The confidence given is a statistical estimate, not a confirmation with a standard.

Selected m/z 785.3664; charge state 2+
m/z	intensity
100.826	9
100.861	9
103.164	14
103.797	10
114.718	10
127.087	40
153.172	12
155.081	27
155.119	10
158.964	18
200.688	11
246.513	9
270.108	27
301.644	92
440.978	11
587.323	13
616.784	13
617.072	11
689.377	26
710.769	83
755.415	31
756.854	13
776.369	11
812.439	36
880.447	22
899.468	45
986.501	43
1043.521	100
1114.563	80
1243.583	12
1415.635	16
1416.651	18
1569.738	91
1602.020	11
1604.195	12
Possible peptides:
1. GPN(+0.98)GEAGSSGPAGNAGIR | very strong
Modifications: deamidation on N3; Monoisotopic mass: 1568.7179 Da; Precursor mass error: +0.2 ppm; Share of listed intensity explained: 46%; Residues the ladder does not order: G4-E5, P11-A12, G13-R18
Assignments:
m/z 127.087: a2
m/z 155.081: b2
m/z 270.108: b3
m/z 587.323: y6
m/z 755.415: y8
m/z 756.854: y17²⁺
m/z 812.439: y9
m/z 899.468: y10
m/z 986.501: y11
m/z 1043.521: y12
m/z 1114.563: y13

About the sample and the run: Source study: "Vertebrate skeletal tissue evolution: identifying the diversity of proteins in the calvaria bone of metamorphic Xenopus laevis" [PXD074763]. The sample derives from Xenopus laevis. Stage NF60 calvaria cleaned with collagenase/trypsin and dried, chondroitinase-treated, then extracted sequentially with 4 M guanidine (E1) and 0.5 M EDTA (E2). SP3 cleanup and trypsin digestion, reversed-phase nanoLC on UltiMate 3000 with Q Exactive HF-X, HCD. Experimental condition: material: calvaria bone (frontoparietal); time: stage NF60 (metamorphic tadpole). The protease here was trypsin. Which instrument? Q Exactive HF-X. Peaks come from MaxQuant's processed lists, in which most multiply charged fragments are given as 1+.